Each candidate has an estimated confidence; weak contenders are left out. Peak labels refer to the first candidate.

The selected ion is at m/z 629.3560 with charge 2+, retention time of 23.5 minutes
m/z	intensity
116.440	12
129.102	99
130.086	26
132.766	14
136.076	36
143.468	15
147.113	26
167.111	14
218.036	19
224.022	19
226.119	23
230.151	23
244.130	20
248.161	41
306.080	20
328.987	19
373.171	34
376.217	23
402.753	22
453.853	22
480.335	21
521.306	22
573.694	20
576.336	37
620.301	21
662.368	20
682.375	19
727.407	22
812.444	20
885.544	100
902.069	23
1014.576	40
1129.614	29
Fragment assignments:
| m/z | ion |
|---|---|
| 129.102 | y1-H2O |
| 130.086 | y1-NH3 |
| 147.113 | y1 |
| 226.119 | b2-H2O |
| 230.151 | y2-H2O |
| 244.130 | b2 |
| 248.161 | y2 |
| 373.171 | b3 |
| 576.336 | y6 |
| 682.375 | b6 |
| 885.544 | y9 |
| 1014.576 | y10 |
| 1129.614 | y11 |
Candidate: KDEPLVASAVTK (near certain)
Molecular formula: C55H96N14O19; Calculated mass: 1256.6976 Da; Matched intensity: 56%; Backbone bonds with an ion: 6 of 11; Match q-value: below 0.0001; Protein match: NADH-flavin reductase-like protein (Fjoh_0815, A5FLR7); Organism: Flavobacterium johnsoniae

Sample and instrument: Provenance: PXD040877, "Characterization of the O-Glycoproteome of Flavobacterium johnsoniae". The origin of the sample is Flavobacterium johnsoniae UW101. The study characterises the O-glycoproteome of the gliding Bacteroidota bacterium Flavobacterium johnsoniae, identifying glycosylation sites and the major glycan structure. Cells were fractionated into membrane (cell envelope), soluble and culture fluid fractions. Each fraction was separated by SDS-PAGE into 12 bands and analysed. Experimental condition: strain: UW101; extract: SDS-PAGE gel bands, trypsin digest. Digestion of the proteins employed trypsin. Mass spectrometer used: Orbitrap Fusion Lumos.